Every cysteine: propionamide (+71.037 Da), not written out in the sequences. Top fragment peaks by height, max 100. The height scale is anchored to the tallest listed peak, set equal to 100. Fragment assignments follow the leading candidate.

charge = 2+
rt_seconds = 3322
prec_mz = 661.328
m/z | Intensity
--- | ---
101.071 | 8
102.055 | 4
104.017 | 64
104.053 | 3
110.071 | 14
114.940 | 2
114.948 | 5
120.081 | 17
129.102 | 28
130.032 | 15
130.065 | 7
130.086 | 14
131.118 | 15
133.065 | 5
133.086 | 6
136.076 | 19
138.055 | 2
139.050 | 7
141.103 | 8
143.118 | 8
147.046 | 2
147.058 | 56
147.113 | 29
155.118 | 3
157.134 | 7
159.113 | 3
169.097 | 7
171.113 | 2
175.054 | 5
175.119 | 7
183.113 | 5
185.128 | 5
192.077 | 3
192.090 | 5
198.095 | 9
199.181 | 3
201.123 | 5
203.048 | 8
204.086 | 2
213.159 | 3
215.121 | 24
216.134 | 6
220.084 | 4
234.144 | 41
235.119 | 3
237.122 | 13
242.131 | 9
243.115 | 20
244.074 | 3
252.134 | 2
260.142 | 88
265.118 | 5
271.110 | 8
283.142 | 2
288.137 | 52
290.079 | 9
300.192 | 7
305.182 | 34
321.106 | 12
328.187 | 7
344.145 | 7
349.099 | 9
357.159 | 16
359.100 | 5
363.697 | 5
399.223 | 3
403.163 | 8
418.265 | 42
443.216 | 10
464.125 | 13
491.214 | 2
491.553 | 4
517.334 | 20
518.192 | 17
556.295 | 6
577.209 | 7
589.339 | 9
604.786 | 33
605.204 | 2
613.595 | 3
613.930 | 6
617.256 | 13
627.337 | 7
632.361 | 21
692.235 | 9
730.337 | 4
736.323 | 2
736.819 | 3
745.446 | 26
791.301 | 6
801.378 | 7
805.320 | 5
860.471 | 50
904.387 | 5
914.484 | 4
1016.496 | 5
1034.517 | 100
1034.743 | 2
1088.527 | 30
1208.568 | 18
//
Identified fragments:
1034.517  y9
260.142  a2
288.137  b2
860.471  y8
418.265  y4
234.144  y2
305.182  y3
604.786  y10(2+)
147.113  y1
129.102  y1-H2O
745.446  y7
632.361  y6
517.334  y5
1208.568  y10
518.192  internal CDLD
130.086  y1-NH3
464.125  internal CCD
321.106  internal CC-CO
443.216  internal DLDV
290.079  internal CD
349.099  internal CC
403.163  internal CDL
344.145  internal DLD
328.187  internal LDV
577.209  b4
157.134  internal LA-CO
216.134  y2-H2O
185.128  internal LA
904.387  b7
805.320  b6
213.159  internal VL
399.223  internal DVLA
Best candidate: ICCDLDVLASK [almost certain, 99%]
Modified residues: only the fixed ones
Elemental formula: C55H96N14O19S2
Share of listed intensity explained: 55%
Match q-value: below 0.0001
Organism: Homo sapiens

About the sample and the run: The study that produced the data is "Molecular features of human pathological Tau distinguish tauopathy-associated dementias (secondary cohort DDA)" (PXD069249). In terms of species, the sample is from Homo sapiens. Experimental condition: material: brain tissue, Brodmann area 39; extract: sarkosyl-insoluble fraction; clinical group: Pick's disease. Digestion: trypsin. Recorded with HCD fragmentation (instrument: Q Exactive HF).